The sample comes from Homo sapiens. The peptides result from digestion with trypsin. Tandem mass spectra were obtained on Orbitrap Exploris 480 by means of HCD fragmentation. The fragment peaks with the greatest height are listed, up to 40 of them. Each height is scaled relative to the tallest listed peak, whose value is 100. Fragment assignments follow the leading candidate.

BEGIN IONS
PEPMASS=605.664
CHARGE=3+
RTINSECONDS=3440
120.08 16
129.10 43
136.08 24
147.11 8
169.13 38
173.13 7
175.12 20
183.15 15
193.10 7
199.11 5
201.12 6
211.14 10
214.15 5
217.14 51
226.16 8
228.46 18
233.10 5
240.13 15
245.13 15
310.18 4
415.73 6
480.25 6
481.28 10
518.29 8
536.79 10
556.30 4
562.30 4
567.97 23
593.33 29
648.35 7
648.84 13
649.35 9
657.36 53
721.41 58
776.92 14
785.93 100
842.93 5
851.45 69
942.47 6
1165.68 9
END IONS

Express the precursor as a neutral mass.
Taking the proton mass 1.00728 off the m/z and then multiplying by 3 gives 1813.970 Da.

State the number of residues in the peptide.
Peptide length = 14 residues.

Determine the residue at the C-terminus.
The residue is arginine (R).

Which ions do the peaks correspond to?
175.12 y1 +R | 415.73 y6++ | 480.25 y7++ +E | 536.79 y8++ +L | 593.33 y9++ +L | 657.36 y10++ +Q | 721.41 y11++ +K | 481.28 y11+++ | 785.93 y12++ +E | 851.45 y13++ +M | 567.97 y13+++ | 245.13 b2 +IM | 942.47 y7-NH3 | 648.35 y10-H2O++ | 648.84 y10-NH3++ | 776.92 y12-H2O++ | 842.93 y13-NH3++ | 217.14 a2

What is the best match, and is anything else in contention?
IMEKQLLEELERQR
Confidence: very strong